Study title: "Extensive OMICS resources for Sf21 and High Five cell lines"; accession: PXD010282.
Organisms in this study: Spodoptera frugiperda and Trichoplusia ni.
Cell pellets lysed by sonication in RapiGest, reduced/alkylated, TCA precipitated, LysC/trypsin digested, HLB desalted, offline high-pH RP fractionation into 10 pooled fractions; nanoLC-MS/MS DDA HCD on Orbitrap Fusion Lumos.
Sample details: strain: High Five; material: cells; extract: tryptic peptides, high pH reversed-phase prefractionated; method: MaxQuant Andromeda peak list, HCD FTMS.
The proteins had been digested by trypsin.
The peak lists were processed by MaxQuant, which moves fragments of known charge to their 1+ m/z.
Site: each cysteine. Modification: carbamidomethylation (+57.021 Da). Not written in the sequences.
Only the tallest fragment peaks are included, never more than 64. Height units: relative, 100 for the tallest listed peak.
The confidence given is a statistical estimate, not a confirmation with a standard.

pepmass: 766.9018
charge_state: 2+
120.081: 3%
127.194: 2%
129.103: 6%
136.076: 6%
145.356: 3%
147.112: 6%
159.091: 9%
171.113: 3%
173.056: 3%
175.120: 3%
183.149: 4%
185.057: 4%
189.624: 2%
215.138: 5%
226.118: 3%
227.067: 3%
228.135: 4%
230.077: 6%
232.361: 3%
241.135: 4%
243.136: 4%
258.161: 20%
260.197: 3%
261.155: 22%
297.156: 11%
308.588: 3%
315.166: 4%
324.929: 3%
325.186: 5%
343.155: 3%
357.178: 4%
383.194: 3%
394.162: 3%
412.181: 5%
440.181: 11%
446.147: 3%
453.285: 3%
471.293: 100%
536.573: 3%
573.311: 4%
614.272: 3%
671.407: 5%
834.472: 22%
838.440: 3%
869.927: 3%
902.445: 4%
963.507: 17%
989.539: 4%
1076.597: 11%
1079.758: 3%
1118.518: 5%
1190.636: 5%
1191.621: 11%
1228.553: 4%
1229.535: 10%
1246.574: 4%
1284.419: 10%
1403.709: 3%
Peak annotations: 147.11 [y1 +K], 261.16 [y2 +N], 471.29 [y4 +PI], 671.41 [y6 +TV], 834.47 [y7 +Y], 963.51 [y8 +E], 1076.60 [y9 +L], 1190.64 [y10 +N], 173.06 [b2 +GD], 230.08 [b3 +G], 343.16 [b4 +L], 129.10 [y1-H2O], 453.29 [y4-H2O], 440.18 [b5-NH3], 315.17 [a4], 171.11 [internal GL], 215.14 [internal LE-CO], 228.14 [internal LN], 243.14 [internal LE], 325.19 [internal PIN], 357.18 [internal NLE], 394.16 [internal EYT], 136.08 [immonium Y]
Best candidate: GDGLNLEYTVPINK - very strong
Molecular formula: C68H109N17O23 | Theoretical neutral mass: 1531.7882 Da | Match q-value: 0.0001 | Measured neutral mass: 1531.789 Da | Order taken from the database: G1-D2, T9-V10, P11-I12